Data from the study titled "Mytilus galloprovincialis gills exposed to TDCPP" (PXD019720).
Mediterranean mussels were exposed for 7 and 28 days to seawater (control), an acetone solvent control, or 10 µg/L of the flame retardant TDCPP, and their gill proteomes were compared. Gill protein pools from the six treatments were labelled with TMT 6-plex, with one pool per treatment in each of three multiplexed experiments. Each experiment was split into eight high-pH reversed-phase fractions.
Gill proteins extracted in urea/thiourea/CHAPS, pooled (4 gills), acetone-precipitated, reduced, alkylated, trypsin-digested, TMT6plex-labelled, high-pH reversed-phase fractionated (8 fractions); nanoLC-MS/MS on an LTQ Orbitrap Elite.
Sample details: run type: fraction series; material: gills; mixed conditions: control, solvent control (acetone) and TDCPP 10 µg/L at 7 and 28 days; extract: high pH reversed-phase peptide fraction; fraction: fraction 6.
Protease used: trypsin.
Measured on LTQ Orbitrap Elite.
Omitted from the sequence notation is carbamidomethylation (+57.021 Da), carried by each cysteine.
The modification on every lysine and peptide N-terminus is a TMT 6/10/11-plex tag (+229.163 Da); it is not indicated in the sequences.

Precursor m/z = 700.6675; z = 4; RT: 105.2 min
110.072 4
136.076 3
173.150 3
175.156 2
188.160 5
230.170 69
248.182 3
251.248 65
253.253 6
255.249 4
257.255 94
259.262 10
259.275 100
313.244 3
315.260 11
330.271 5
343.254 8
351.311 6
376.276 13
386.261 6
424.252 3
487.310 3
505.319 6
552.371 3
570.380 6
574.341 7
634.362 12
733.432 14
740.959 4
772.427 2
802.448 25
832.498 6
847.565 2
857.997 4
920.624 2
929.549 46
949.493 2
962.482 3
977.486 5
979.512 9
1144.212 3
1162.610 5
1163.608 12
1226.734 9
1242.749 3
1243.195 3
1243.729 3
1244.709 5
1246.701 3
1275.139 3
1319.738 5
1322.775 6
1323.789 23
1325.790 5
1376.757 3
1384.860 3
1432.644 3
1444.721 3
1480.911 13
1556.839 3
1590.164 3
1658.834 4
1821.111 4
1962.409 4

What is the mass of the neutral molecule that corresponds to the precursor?
Using (m/z − 1.00728) × 4, the mass is 2798.641 Da.

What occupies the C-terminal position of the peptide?
It is lysine (K).

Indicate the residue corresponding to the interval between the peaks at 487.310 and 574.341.
Spacing 87.031 -> serine (S), residue mass 87.032.

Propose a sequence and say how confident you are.
1. IGSSIDCKPPKPVVEEK | confident

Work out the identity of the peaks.
intact tag 230.170; a1 315.260; b1 343.254; y1 376.276; b3 487.310; y2 505.319; int. KPP 552.371; b4 574.341; y3 634.362; y4 733.432; y9^2 740.959; b6 802.448; y5 832.498; int. PPKPVV 847.565; y6 929.549; b7 962.482; b8 1319.738; y9 1480.911

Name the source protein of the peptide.
Maestro heat-like repeat-containing protein family member 1 (MGAL_10B034586, A0A8B6GHN6), residues 853 to 869.

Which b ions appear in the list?
b1, b3, b4, b6, b7 and b8.